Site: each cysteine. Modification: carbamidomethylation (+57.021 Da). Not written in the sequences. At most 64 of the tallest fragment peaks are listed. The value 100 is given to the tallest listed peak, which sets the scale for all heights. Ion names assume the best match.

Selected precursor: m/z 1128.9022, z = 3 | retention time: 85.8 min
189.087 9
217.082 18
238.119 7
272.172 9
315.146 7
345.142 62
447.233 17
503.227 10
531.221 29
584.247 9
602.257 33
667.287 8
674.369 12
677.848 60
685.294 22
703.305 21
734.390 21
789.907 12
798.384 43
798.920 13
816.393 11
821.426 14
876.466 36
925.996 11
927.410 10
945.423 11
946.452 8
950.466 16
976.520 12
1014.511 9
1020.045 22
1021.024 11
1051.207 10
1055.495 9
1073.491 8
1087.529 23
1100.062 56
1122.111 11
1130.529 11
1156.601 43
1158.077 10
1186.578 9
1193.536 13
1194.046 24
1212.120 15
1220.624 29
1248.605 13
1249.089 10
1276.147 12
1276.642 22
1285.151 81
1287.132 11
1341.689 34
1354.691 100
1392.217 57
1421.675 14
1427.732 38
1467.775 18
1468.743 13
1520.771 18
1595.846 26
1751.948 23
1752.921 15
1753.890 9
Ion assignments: 447.23 y5 | 821.43 y9 | 950.47 y10 +E | 1087.53 y11 +H | 1354.69 y14 +PGL | 677.85 y14²⁺ | 1467.78 y15 +L | 734.39 y15²⁺ | 1595.85 y16 +Q | 876.47 y18²⁺ +GV | 926.00 y19²⁺ +V | 976.52 y20²⁺ +T | 1020.05 y21²⁺ +S | 1100.06 y22²⁺ +C | 1156.60 y23²⁺ +L | 1220.62 y24²⁺ +Q | 1285.15 y25²⁺ +E | 1341.69 y26²⁺ +I | 1392.22 y27²⁺ +T | 1427.73 y28²⁺ +A | 1520.77 y29²⁺ +W | 217.08 b2 +SE | 345.14 b3 +Q | 531.22 b4 +W | 602.26 b5 +A | 703.31 b6 +T | 816.39 b7 +I | 945.42 b8 +E | 1073.49 b9 +Q | 1186.58 b10 +L | 789.91 y16-NH3²⁺ | 1212.12 y24-NH3²⁺ | 1276.15 y25-H2O²⁺ | 1276.64 y25-NH3²⁺ | 584.25 b5-H2O | 685.29 b6-H2O | 798.38 b7-H2O | 189.09 a2 | 503.23 a4 | 315.15 int(QW)
Putative peptide: SEQWATIEQLCSTVGVQLPGLHEFGAVGGSAR - very likely
Mods: only the fixed ones
Formula: C147H230N42O48S
Precursor mass error: +8.2 ppm
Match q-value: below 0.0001
Taxon: Mus musculus
Measured neutral mass: 3383.685 Da

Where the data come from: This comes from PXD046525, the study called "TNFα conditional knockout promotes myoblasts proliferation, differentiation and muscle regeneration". The sample originates from Mus musculus. Experimental condition: material: primary myoblasts; genotype: floxed control (Tnf flox); time: 2 days differentiation; extract: nuclear protein fraction. Protease used: trypsin. Fragmentation was carried out by HCD, with Orbitrap Exploris 480 as the instrument.